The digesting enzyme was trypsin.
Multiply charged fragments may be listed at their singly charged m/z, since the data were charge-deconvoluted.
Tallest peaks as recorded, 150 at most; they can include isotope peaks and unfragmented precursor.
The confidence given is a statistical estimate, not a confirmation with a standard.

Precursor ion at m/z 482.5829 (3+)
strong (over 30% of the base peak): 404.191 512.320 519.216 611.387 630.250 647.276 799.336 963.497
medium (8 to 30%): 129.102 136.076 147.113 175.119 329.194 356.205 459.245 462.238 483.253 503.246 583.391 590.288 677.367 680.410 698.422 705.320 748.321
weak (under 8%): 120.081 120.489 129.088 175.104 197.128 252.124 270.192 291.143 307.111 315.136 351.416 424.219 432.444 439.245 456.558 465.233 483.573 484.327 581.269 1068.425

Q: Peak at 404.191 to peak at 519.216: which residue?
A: gap=115.025; residue=aspartate (D); residue mass=115.027

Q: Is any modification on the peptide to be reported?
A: Nope.

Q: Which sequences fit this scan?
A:
- IRIEVSTQDNDR (0.99)

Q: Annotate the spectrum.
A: 512.320 is b4; 519.216 is y4; 611.387 is b5; 647.276 is y5; 404.191 is y3; 630.250 is y5-NH3; 175.119 is y1; 680.410 is b6-H2O; 698.422 is b6; 748.321 is y6; 583.391 is a5; 315.136 is y5-H2O²⁺; 270.192 is b2; 484.327 is a4

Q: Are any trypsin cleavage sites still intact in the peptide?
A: 1 left uncut: after R2.

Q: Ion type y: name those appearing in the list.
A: y1, y3, y4, y5 and y6.

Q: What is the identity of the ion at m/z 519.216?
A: The peak at m/z 519.216 is the ion y4, which here means the last 4 residues (DNDR), charge 1+.

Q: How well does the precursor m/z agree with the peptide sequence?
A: Calculated m/z 482.5829 implies an error of -0.1 ppm.